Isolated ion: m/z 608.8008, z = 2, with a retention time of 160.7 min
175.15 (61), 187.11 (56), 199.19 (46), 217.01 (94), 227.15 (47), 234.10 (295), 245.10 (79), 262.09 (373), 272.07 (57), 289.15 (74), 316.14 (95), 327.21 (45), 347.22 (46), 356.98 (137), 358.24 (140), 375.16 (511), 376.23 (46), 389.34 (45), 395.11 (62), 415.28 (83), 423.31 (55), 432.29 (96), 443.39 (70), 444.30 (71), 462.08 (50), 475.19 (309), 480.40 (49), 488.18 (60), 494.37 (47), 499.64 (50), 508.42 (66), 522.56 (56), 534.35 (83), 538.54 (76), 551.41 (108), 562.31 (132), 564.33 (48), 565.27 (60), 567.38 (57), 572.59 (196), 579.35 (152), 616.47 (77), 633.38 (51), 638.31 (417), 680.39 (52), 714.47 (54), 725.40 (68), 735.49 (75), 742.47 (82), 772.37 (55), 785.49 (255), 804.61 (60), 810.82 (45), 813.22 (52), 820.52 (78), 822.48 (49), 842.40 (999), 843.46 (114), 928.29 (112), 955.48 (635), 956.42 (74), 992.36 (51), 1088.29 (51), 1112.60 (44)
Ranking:
1. NFLGFYWNR	99%
Elemental formula: C60H77N15O13; Calculated monoisotopic mass: 1215.5825 Da; Share of listed intensity explained: 68%; Backbone bonds with an ion: 7 of 8; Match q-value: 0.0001; Precursor neutral mass: 1215.587 Da; Order taken from the database: N1-F2
Fragment ions: y1 = 175.15 | y2 = 289.15 | y3 = 475.19 | y4 = 638.31 | y5 = 785.49 | y6 = 842.40 | y7 = 955.48 | b2 = 262.09 | b3 = 375.16 | b4 = 432.29 | b5 = 579.35 | b6 = 742.47 | b7 = 928.29 | y2-NH3 = 272.07 | b2-NH3 = 245.10 | b3-H2O = 356.98 | b3-NH3 = 358.24 | b4-NH3 = 415.28 | b5-NH3 = 562.31 | b6-NH3 = 725.40 | a2 = 234.10 | a3 = 347.22 | b3 iso1 = 376.23 | y6 iso1 = 843.46 | y7 iso1 = 956.42

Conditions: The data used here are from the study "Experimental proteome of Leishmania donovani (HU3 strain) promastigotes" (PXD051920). Sample organism: Leishmania donovani. Sample conditions: strain: HU3; material: promastigote cells; time: mid-logarithmic growth phase; medium: RPMI with 10% fetal bovine serum and hemin. Protein cleavage by trypsin. These spectra were measured on LTQ Orbitrap Velos. Fragment m/z values are accurate only to about 0.5.